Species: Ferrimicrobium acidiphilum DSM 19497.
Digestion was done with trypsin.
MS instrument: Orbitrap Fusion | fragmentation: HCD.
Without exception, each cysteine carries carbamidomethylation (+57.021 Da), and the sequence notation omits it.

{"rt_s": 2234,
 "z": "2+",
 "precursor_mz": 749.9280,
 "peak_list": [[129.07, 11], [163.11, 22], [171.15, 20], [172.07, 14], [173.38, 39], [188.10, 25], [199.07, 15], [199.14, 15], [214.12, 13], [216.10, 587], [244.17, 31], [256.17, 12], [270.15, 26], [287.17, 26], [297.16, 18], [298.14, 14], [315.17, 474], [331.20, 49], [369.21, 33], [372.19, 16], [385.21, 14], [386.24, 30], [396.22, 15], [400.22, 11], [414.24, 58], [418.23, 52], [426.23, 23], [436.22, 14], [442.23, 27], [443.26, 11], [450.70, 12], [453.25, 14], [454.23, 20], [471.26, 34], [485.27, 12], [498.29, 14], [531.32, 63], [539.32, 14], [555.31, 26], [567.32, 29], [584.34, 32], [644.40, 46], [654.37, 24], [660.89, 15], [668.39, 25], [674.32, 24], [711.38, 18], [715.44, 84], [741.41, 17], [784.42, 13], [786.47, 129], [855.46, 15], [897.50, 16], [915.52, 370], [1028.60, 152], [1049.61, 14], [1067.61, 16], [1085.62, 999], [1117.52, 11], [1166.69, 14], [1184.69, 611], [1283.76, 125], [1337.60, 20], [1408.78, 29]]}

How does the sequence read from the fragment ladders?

The precursor ion at m/z 749.9280 carries charge 2+, so its neutral mass is 1497.841 Da.

Stepping through the y ions from the C-terminus, beginning from water plus a proton (19.018):
y2 244.17: +225.15 = a gap that could be K + P
y3 331.20: +87.03 = S
y4 418.23: +87.03 = S
y5 531.32: +113.09 = L/I
y6 644.40: +113.08 = L/I
y7 715.44: +71.04 = A
y8 786.47: +71.03 = A
y9 915.52: +129.05 = E
y10 1028.60: +113.08 = L/I
y11 1085.62: +57.02 = G
y12 1184.69: +99.07 = V
y13 1283.76: +99.07 = V
From the last y ion up to MH+: 215.09 = a gap that could be N + T, or Q + S

b ladder, starting at 1.007 for a proton, read from the N-terminus:
b2 216.10: +215.09 = a gap that could be N + T, or Q + S
b3 315.17: +99.07 = V
b4 414.24: +99.07 = V
b5 471.26: +57.02 = G
b6 584.34: +113.08 = L/I
b8 784.42: +200.08 = a gap that could be A + E
b9 855.46: +71.04 = A

These steps get as far as [gap 215.09]VVGLEAALLSS[gap 225.15], leaving the gaps open. Any L could be I.

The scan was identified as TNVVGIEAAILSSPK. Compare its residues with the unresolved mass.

Gap 215.09 -> TN (215.091)
Gap 225.15 -> PK (225.148)
Whole peptide: calculated 1497.840 Da, measured 1497.841.

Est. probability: 99%
Fragment matches: internal VV-CO = 171.15 | a2 = 188.10 | b2-NH3 = 199.07 | internal VV = 199.14 | internal NV = 214.12 | b2 = 216.10 | y2 = 244.17 | internal VVG = 256.17 | a3 = 287.17 | b3-H2O = 297.16 | b3-NH3 = 298.14 | b3 = 315.17 | y3 = 331.20 | internal IEAA = 385.21 | a4 = 386.24 | b4-H2O = 396.22 | y4-H2O = 400.22 | b4 = 414.24 | y4 = 418.23 | a5 = 443.26 | b5-NH3 = 454.23 | b5 = 471.26 | y5 = 531.32 | b6-NH3 = 567.32 | b6 = 584.34 | y6 = 644.40 | y7 = 715.44 | parent-NH3++ = 741.41 | b8 = 784.42 | y8 = 786.47 | b9 = 855.46 | y9-H2O = 897.50 | y9 = 915.52 | y10 = 1028.60 | y11-H2O = 1067.61 | y11 = 1085.62 | y12-H2O = 1166.69 | y12 = 1184.69 | y13 = 1283.76